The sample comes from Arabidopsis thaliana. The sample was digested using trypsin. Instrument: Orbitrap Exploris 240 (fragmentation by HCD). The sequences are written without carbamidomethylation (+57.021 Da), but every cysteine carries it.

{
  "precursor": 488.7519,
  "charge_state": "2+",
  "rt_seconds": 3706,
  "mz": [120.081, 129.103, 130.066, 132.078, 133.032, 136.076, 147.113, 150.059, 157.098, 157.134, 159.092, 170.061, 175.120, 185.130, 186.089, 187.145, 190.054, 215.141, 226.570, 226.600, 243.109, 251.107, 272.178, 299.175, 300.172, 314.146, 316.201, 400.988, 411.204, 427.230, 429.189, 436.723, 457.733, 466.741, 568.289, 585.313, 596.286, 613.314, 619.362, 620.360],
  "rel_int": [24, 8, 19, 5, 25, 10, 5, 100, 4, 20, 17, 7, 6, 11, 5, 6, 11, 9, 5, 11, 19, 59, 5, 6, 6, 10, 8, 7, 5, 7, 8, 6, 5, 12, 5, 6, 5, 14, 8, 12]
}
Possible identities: {"LANQWLTM": "99%"}
Calculated monoisotopic mass: 975.4848 Da; Error: +4.6 ppm; Explained intensity: 60%; Source protein: ATP synthase epsilon chain, chloroplastic (atpE, P09468); Position in protein: 53-60; Measured neutral mass: 975.489 Da; Cleavage: one end was not made by the enzyme; Order not shown by the fragments: L1-A2
Annotated peaks: y1 at 150.059, y2 at 251.107, b2 at 185.130, b3 at 299.175, b4 at 427.230, b5 at 613.314, b5-NH3 at 596.286, a2 at 157.134, a5 at 585.313, internal-AN at 186.089, internal-LT-CO at 187.145, internal-LT at 215.141, internal-NQ at 243.109, internal-WL-CO at 272.178, internal-WL at 300.172, internal-ANQ at 314.146, internal-NQW at 429.189, immonium W at 159.092